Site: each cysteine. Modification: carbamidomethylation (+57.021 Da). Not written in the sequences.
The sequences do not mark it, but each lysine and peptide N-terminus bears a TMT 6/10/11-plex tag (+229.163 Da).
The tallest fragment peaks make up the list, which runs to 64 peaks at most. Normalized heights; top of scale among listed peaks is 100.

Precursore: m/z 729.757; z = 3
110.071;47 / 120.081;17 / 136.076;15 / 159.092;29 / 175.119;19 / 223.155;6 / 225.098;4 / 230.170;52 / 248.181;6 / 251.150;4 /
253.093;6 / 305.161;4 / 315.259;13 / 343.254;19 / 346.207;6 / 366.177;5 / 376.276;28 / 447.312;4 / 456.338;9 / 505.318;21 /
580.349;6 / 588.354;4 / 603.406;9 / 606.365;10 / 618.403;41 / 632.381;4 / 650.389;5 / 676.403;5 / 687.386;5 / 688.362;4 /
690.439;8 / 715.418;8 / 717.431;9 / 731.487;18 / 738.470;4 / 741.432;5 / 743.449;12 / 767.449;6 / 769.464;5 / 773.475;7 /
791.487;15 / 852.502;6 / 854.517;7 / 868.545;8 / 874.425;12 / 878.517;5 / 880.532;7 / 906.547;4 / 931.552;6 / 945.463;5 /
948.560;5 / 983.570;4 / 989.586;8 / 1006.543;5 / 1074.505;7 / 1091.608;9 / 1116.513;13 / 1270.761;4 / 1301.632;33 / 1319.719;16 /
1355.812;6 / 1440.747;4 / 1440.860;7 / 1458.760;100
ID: ILFSTWNLDHIIEK
Est. probability: 99%
PTMs: only the fixed ones
Elemental formula: C98[13C]8H165N21[15N]2O26
Share of listed intensity explained: 50%
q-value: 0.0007
Protein match: DNA fragmentation factor subunit beta (DFFB, O76075)
Protein positions: 251-264
Species: Homo sapiens
Neutral mass: 2186.249 Da
Fragment ions:
ion	m/z
intact tag	230.17
H immonium	110.07
y3	618.40
W immonium	159.09
y1	376.28
y2	505.32
b1	343.25
y4	731.49
F immonium	120.08
b9	1319.72
b5	791.49
a1	315.26
b2	456.34
b3	603.41
b7	1091.61
y5	868.55
b4	690.44
b5-H2O	773.48
HI-CO internal	223.16
DH internal	253.09
LDH internal	366.18
DH-CO internal	225.10
y6	983.57
HI internal	251.15

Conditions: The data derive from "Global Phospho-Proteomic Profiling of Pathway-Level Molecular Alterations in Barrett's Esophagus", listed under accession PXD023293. Species of origin: Homo sapiens. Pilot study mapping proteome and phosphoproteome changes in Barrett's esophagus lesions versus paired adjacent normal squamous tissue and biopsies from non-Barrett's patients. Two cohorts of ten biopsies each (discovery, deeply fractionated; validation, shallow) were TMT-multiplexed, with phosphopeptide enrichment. Conditions of this sample: material: esophageal biopsy; multiplexed: Barrett's esophagus, paired adjacent normal and non-Barrett's control biopsies. Protease used: trypsin. For these measurements the instrument was Q Exactive HF-X. Where isotope peaks gave a fragment's charge, it was converted to its singly charged m/z.